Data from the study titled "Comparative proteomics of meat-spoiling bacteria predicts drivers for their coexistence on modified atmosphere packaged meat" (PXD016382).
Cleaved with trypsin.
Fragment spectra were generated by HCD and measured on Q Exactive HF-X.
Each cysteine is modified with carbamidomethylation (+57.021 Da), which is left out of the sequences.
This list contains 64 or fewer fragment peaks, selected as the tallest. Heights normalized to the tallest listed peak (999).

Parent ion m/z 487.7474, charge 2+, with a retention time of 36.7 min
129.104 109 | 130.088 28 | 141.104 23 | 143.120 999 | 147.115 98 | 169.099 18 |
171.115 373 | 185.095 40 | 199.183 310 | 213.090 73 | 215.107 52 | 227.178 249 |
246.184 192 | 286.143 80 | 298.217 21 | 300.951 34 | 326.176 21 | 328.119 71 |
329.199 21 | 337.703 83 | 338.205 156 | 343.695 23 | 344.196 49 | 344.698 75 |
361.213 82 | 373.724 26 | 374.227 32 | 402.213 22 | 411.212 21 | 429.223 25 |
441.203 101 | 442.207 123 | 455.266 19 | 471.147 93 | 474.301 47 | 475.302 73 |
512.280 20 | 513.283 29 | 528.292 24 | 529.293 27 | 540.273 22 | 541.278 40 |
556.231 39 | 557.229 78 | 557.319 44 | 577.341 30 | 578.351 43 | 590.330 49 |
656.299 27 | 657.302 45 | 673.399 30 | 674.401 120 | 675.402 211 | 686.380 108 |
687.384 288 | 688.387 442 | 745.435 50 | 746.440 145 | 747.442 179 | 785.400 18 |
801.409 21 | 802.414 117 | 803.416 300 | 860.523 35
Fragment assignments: 143.120 -> a(2), 171.115 -> b(2)
Rank 1: IGVM[+15.9949]YYGR
Est. probability: 60%
Observed mass: 973.480 Da